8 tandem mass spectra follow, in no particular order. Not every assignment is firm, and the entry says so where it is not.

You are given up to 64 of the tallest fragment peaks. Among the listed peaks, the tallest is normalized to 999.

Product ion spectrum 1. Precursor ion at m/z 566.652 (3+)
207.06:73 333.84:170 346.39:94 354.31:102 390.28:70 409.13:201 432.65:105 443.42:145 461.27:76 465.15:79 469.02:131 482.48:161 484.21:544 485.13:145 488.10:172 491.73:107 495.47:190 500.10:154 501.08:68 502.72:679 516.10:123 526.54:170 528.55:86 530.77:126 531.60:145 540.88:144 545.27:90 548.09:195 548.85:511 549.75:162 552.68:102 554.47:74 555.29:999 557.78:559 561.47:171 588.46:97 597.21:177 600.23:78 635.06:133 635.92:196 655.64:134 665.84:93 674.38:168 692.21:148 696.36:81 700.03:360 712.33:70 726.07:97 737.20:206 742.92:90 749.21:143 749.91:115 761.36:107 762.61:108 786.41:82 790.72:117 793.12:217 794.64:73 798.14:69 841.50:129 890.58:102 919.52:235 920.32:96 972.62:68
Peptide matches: not identified

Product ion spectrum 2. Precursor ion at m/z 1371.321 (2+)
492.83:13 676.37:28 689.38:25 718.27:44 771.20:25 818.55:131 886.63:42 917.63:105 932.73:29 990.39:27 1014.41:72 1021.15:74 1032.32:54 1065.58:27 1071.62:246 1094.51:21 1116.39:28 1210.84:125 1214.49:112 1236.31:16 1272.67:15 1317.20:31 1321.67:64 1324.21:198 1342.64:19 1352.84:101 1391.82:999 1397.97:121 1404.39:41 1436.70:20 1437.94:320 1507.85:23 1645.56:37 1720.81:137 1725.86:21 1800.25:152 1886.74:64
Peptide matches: none found

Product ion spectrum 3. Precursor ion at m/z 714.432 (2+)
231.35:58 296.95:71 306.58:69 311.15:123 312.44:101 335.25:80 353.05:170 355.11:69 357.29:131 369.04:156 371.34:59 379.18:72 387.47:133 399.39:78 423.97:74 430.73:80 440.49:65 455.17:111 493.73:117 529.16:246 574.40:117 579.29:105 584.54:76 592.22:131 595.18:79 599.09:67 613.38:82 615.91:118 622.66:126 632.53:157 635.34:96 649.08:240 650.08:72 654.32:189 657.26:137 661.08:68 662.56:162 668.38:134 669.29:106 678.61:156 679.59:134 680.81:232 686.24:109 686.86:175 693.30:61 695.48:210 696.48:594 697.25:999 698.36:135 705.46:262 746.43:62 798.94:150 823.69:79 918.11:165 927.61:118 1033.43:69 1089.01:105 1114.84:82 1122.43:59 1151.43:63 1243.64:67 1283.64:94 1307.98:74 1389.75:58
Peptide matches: unknown

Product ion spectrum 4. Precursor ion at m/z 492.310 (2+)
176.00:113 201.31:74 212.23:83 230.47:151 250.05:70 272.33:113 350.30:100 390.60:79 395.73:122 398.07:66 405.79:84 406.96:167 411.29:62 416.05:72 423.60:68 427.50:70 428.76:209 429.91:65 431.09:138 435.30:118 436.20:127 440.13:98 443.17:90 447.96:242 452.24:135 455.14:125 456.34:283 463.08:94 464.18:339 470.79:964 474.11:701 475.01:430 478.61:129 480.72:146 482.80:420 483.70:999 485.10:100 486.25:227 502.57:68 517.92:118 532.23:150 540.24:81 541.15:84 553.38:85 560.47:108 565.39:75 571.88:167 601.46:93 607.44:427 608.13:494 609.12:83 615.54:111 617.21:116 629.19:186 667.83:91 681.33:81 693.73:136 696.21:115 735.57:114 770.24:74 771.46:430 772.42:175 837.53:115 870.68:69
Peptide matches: no reliable match

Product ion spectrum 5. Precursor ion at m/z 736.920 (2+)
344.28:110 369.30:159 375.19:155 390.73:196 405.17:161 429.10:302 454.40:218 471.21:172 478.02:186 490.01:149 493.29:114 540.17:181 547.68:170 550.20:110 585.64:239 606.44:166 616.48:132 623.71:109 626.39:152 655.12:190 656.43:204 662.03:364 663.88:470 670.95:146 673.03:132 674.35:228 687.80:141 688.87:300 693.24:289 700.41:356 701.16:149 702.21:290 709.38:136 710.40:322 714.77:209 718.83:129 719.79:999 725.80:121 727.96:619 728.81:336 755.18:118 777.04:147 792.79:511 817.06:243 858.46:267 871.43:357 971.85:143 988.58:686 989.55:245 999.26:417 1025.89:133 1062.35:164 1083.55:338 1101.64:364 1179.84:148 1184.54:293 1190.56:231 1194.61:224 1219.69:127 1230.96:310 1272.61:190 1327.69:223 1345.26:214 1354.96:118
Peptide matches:
- GSKDNISVVVVDLK (confidence 0.25)
Peak annotations:
375.19 → y3
663.88 → b13(2+)
702.21 → b7
727.96 → parent-H2O(2+)
858.46 → y8
999.26 → b10

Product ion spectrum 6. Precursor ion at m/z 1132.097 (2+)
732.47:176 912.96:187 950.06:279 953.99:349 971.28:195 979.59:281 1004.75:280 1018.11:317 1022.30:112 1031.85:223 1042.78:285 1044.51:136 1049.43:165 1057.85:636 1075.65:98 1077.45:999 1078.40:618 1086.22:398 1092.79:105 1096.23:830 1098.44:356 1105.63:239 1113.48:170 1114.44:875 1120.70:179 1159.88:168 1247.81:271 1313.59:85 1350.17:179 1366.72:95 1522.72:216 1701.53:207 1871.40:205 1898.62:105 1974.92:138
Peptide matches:
- SGASTTSSDRQAGLVLKALDSAK (confidence 0.45)
Peak annotations:
732.47 → y7
950.06 → b10
1057.85 → y10
1114.44 → y11
1313.59 → y13

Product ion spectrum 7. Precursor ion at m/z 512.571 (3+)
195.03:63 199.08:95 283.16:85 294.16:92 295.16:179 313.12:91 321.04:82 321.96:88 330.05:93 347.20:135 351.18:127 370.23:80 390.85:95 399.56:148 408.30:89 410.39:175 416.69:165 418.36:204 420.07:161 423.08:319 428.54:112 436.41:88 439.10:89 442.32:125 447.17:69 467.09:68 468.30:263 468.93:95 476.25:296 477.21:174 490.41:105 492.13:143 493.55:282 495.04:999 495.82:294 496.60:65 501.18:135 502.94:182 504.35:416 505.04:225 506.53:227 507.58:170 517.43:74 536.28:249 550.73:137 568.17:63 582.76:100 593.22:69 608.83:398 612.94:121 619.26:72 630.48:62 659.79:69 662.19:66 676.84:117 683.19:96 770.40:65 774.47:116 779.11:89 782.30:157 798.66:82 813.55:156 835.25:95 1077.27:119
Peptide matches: unknown

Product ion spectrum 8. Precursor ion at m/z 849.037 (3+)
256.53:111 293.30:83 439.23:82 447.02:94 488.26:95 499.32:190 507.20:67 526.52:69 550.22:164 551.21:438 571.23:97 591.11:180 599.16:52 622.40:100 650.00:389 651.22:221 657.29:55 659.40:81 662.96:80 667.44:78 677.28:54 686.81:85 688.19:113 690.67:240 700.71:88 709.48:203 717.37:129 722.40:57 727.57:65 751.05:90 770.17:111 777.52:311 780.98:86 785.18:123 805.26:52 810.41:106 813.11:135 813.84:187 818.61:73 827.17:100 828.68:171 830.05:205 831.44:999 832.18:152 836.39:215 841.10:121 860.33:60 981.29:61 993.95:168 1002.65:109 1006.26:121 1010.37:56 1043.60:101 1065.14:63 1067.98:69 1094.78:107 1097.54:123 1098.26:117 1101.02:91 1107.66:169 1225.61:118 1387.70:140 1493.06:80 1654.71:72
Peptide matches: no confident match

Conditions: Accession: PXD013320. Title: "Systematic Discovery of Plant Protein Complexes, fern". Sample from Ceratopteris richardii. The proteins were cleaved with trypsin. The experiment used Orbitrap Fusion as its mass spectrometer. MS2 resolution: low (0.5 m/z tolerance).